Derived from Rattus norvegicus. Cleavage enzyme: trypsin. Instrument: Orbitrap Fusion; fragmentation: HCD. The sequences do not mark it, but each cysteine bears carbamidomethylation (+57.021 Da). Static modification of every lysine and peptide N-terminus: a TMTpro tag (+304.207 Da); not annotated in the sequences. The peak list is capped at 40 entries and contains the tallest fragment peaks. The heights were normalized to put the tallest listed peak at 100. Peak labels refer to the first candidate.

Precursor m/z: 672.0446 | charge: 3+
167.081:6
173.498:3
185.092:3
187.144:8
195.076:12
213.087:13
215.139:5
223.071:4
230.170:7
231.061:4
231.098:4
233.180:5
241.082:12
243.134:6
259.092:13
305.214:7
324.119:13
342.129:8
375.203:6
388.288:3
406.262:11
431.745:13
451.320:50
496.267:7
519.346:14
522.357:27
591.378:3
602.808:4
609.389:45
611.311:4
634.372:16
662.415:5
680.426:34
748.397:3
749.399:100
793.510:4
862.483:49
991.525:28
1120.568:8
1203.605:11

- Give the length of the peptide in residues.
  The peptide is 13 residues long.

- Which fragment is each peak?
  451.320 -> y1 +K | 522.357 -> y2 +A | 609.389 -> y3 +S | 680.426 -> y4 +A | 793.510 -> y5 +L | 748.397 -> y11 2+ | 406.262 -> b1 +T | 519.346 -> b2 +I | 634.372 -> b3 +D | 749.399 -> b4 +D | 862.483 -> b5 +L | 991.525 -> b6 +E | 1120.568 -> b7 +E | 591.378 -> y3-H2O | 662.415 -> y4-H2O | 1203.605 -> b8-H2O | 187.144 -> int(TL-CO) | 213.087 -> int(ET-H2O) | 215.139 -> int(TL) | 231.061 -> int(DD) | 231.098 -> int(ET) | 241.082 -> int(EE-H2O) | 243.134 -> int(LE) | 259.092 -> int(EE) | 305.214 -> cleaved tag

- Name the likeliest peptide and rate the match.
  TIDDLEETLASAK (prob. 99%)